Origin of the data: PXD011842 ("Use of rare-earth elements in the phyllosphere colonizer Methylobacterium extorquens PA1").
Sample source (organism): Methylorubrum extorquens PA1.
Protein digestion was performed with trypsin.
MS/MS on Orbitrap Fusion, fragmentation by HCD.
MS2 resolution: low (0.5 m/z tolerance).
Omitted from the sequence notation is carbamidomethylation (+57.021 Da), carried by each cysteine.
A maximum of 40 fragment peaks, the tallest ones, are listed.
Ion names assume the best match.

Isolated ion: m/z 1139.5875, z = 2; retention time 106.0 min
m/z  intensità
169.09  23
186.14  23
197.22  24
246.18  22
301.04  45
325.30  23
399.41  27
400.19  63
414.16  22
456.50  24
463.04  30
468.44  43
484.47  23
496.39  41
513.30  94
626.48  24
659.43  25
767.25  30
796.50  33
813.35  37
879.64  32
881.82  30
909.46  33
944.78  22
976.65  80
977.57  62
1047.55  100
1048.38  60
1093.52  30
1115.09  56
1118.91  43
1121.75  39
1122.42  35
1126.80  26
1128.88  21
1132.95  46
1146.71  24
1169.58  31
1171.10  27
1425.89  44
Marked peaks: 169.09 (b2-NH3), 186.14 (b2), 246.18 (y2), 301.04 (b3), 400.19 (b4), 496.39 (b5-NH3), 513.30 (b5), 626.48 (b6), 879.64 (y7), 976.65 (y8), 977.57 (y8 isotope), 1047.55 (y9), 1048.38 (y9 isotope), 1146.71 (y10)
Possible peptides:
1. NADVILYDDLVAPEILDYAR (prob. 99%)
Molecular formula: C103H160N24O34; Precursor error: +3.3 ppm; Matched intensity: 46%; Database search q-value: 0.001; Neutral mass: 2277.160 Da; Order not fixed by the main ion series: N1-A2, Y7-L10, E14-Y18, A19-R20